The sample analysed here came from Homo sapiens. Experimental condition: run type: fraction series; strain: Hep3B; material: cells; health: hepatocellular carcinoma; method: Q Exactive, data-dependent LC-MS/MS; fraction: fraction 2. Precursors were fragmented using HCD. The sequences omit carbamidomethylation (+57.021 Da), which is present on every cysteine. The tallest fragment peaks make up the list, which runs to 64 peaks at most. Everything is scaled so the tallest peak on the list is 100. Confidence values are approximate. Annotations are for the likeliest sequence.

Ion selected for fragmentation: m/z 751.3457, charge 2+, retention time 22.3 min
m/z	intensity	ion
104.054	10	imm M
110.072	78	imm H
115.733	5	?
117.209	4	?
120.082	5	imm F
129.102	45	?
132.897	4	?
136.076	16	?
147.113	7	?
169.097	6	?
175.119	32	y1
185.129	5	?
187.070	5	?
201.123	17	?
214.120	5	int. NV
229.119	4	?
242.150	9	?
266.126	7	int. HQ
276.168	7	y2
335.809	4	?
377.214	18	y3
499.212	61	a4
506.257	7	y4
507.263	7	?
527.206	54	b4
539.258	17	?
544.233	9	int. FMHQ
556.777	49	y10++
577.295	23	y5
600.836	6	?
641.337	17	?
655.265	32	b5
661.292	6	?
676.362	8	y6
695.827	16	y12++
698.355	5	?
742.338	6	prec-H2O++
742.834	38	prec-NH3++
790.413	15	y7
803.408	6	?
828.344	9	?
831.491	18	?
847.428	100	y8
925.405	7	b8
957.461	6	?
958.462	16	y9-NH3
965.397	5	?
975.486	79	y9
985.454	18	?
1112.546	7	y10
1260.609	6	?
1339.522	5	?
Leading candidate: (pyro)-QFMHQGNVAETTR, 99%
Modified residues: cyclisation to pyroglutamate on the N-terminus; Calculated monoisotopic mass: 1500.6780 Da; Mass error: -0.7 ppm; Share of listed intensity explained: 73%; Protein match: Coiled-coil and C2 domain-containing protein 1B (CC2D1B, Q5T0F9); Taxon: Homo sapiens